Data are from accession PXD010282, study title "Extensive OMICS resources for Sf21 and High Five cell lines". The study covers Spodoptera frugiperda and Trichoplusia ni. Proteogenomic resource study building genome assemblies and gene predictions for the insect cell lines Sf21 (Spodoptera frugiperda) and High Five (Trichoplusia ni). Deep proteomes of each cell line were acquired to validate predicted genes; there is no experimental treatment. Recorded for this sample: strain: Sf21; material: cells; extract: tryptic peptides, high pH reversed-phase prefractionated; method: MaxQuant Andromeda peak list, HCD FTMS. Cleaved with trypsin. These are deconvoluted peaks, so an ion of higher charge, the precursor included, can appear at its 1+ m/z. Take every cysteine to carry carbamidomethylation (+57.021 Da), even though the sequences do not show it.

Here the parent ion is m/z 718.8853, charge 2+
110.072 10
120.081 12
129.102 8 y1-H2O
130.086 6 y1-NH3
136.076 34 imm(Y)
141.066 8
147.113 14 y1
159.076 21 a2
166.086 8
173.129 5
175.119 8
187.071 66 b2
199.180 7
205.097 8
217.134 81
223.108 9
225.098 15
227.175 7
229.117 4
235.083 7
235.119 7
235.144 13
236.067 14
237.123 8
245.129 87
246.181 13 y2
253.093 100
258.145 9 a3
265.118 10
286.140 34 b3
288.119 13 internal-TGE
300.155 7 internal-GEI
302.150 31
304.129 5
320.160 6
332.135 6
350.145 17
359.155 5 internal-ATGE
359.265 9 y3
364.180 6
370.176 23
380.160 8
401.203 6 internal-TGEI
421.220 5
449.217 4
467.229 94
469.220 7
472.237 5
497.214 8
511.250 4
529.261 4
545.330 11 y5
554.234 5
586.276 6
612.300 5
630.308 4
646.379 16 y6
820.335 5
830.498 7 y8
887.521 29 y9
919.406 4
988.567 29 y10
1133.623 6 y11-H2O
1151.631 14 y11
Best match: GEVYTGLATGEIVK
Reliability: confident, 99%
Also possible: none
Calculated mass: 1435.7559 Da | Error: +0.1 ppm | Share of listed intensity explained: 34% | Backbone bonds with an ion: 10 of 13 | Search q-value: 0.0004 | Neutral mass: 1435.756 Da